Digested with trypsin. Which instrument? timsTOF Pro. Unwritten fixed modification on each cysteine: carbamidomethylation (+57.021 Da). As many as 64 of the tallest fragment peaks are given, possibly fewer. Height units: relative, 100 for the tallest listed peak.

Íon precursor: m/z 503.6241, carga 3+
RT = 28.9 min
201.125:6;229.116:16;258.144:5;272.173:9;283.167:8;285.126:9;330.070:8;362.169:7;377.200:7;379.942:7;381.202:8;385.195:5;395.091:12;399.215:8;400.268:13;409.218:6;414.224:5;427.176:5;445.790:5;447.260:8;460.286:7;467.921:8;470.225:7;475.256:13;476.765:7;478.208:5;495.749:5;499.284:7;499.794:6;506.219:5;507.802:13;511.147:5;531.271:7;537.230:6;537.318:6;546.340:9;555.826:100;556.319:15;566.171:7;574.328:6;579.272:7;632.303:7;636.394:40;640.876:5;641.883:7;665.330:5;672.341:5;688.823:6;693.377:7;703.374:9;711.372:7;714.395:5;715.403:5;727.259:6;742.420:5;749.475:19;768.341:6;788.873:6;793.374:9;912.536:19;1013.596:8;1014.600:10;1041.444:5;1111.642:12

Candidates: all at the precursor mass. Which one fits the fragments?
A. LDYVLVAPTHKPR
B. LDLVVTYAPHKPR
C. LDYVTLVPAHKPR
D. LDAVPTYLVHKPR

Select D (LDAVPTYLVHKPR). The b and y ions that match come to 5 for A, 5 for B, 5 for C and 10 for D.

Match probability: 99%
Fragment annotation: a2 (201.125); b2 (229.116); y2 (272.173); int PTY (362.169); y3 (400.268); int PTYL (475.256); y4 (537.318); y9²⁺ (555.826); y5 (636.394); y11²⁺ (640.876); y6 (749.475); y7 (912.536); y8 (1013.596); y8+i (1014.600)